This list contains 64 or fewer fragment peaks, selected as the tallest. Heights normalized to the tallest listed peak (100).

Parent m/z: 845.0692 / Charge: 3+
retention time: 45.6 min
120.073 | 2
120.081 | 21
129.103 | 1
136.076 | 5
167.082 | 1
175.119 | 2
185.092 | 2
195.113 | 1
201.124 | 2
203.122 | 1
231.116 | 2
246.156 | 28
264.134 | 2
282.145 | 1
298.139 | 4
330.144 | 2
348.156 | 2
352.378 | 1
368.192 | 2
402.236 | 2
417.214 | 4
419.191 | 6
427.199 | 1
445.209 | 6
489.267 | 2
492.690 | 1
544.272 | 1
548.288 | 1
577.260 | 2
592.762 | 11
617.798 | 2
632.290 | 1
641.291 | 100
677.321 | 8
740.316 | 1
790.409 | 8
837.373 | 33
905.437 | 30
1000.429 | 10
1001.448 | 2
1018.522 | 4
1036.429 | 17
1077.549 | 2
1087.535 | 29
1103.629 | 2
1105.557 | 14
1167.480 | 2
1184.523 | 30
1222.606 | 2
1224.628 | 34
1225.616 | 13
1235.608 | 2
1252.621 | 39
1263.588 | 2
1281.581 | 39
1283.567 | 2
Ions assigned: 641.29 y11++, 1252.62 b10+, 1281.58 y11+, 1224.63 a10+, 837.37 y7+, 1184.52 y10+, 905.44 b7+, 1087.54 b9-H2O+, 246.16 y2+, 120.08 immonium F, 1105.56 b9+, 592.76 y10++, 1000.43 y8+, 677.32 b5+, 790.41 b6+, 419.19 y7++, 445.21 internal-PPSY, 136.08 immonium Y, 1018.52 b8+, 577.26 y5+, 175.12 y1+, 185.09 internal-PS, 330.14 internal-PSY-H2O, 348.16 internal-PSY, 1235.61 b10-NH3+, 201.12 internal-IS, 368.19 b3-NH3+, 264.13 internal-PPS-H2O, 544.27 b9-H2O++, 632.29 y11-H2O++, 740.32 y6+, 195.11 internal-PP, 282.15 internal-PPS, 548.29 b4+, 167.08 internal-PS-H2O
Peptide call: DRLYELDISFPPSYPYSEDAR (high)
Modifications: none
Explained intensity: 88%
Protein: Inositol polyphosphate-5-phosphatase A (INPP5A, Q14642)
Protein's organism: Homo sapiens
Observed mass: 2532.186 Da

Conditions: Sample from Homo sapiens. Cleaved with trypsin. Ion dissociation was performed by HCD.